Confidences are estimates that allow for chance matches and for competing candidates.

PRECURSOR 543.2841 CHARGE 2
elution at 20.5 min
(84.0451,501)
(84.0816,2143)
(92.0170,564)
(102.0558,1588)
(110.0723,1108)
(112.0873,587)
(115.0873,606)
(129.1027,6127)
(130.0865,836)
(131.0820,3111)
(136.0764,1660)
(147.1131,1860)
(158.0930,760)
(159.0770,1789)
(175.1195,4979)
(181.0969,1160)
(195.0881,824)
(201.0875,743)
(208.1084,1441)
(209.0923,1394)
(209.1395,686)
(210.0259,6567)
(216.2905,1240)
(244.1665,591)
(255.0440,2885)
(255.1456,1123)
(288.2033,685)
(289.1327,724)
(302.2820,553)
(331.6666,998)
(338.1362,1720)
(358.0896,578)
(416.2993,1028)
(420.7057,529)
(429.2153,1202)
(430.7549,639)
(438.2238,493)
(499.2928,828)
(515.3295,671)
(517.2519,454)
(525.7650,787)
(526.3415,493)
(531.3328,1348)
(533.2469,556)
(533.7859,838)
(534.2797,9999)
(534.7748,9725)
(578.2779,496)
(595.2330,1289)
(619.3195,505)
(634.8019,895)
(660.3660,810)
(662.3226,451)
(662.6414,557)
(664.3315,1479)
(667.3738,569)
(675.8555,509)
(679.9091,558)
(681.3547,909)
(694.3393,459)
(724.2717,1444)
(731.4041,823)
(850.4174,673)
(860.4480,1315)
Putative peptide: QPEAEN(deam)KIR [99%]
Modifications: deamidation on N6 | Chemical formula: C45H76N14O17 | Error: +2.2 ppm | Matched intensity: 43% | Bonds covered: 7 of 8 | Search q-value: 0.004 | Protein: ATP synthase F0 sector subunit C (atpH, D1J793) | Location: 42-50 | Order taken from the database: Q1-P2
Interpreted peaks: 534.2797: precursor-H2O²⁺, 534.7748: precursor-NH3²⁺, 175.1195: y1, 84.0816: imm K-NH3, 338.1362: b3-NH3, 102.0558: imm E, 208.1084: b2-H2O, 209.0923: b2-NH3, 531.3328: y4, 860.4480: y7, 416.2993: y3, 731.4041: y6, 660.3660: y5, 158.0930: y1-NH3, 288.2033: y2, 112.0873: imm R-NH3, 84.0451: imm E-H2O

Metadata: Taxonomy: Ectocarpus siliculosus. Sample conditions: strain: Ec32; material: histones from isolated nuclei; extract: acid-extracted histones, SDS-PAGE gel band, protease digest. Digestion enzyme: trypsin. Fragmentation was carried out by HCD, with Q Exactive HF-X as the instrument.